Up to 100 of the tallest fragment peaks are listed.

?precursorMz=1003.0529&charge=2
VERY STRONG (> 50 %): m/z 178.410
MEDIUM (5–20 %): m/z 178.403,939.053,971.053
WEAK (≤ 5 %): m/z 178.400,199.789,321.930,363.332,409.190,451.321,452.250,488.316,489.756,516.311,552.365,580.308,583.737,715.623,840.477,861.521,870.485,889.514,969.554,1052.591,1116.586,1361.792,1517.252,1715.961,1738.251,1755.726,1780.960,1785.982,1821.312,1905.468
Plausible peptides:
1. [TMTpro]-M[Oxidation]QPLVM[Oxidation]VSSGSTK[TMTpro], good, 90%
Chemical formula: C73[13C]14H151N17[15N]4O27S2 | Calculated mass: 2004.0881 Da | Share of listed intensity explained: 17% | Cleavages seen: 7 of 12 | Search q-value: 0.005 | From protein: Cingulin (CGN, Q9P2M7) | Protein positions: 344-356 | Species: Homo sapiens
Identified fragments: 451.321 (y1), 452.250 (b1), 516.311 (b2-64), 552.365 (y2), 580.308 (b2), 861.521 (a5), 870.485 (y6), 889.514 (b5), 969.554 (y7), 971.053 (parent-64(2+)), 1052.591 (y8-64), 1116.586 (y8), 1361.792 (y11-64)

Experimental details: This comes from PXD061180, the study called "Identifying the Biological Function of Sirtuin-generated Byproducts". The sample material stems from Homo sapiens. Conditions of this sample: strain: HCT116; material: cell lysate; extract: soluble fraction after 48-58 °C heat gradient; multiplexed treatments: water control, O-acetyl-ADP-ribose, ADP-ribose, nicotinamide, NAD, AMP (1 mM each). Digested with trypsin. Acquired on Orbitrap Fusion Lumos with HCD.